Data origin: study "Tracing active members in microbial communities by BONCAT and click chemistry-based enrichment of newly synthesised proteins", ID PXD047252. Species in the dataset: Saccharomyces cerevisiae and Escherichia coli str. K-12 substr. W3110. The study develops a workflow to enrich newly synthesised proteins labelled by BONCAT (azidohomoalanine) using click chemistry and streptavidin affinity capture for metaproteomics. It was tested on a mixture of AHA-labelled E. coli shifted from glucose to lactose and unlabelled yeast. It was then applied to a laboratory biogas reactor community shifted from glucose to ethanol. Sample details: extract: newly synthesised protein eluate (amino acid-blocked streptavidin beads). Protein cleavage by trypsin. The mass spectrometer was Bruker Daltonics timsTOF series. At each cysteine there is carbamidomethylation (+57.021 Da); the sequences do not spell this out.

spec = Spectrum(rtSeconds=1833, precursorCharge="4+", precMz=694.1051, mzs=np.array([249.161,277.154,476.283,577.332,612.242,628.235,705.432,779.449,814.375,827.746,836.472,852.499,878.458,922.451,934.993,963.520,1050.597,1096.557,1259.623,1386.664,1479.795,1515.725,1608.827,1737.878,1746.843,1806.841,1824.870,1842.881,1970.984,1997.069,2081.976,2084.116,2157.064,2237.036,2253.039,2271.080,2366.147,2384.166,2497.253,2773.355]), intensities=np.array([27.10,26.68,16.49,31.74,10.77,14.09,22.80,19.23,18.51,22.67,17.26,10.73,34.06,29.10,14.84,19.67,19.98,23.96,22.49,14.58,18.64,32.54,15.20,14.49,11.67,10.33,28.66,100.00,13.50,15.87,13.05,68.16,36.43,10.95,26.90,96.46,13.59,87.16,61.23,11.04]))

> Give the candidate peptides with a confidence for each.
#1 YILLNGEKPTQEQYDEFKTTVTR (99%)

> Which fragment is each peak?
ion	m/z
y4	476.283
y5	577.332
y6	705.432
y7	852.499
y9	1096.557
y10	1259.623
y15	1842.881
y16	1970.984
y18	2157.064
y19	2271.080
y20	2384.166
y21	2497.253
b2	277.154
y8-H2O	963.520
y13-NH3(2+)	814.375
y15-H2O	1824.870
y19-H2O	2253.039
y20-H2O	2366.147
a2	249.161

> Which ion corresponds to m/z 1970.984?
Assignment for m/z 1970.984: y16, i.e. the last 16 residues (KPTQEQYDEFKTTVTR), charge 1+.

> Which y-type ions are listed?
y4, y5, y6, y7, y9, y10, y15, y16, y18, y19, y20 and y21.

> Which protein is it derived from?
Citrate synthase (gltA, P0ABH7, Escherichia coli), residues 88 to 110.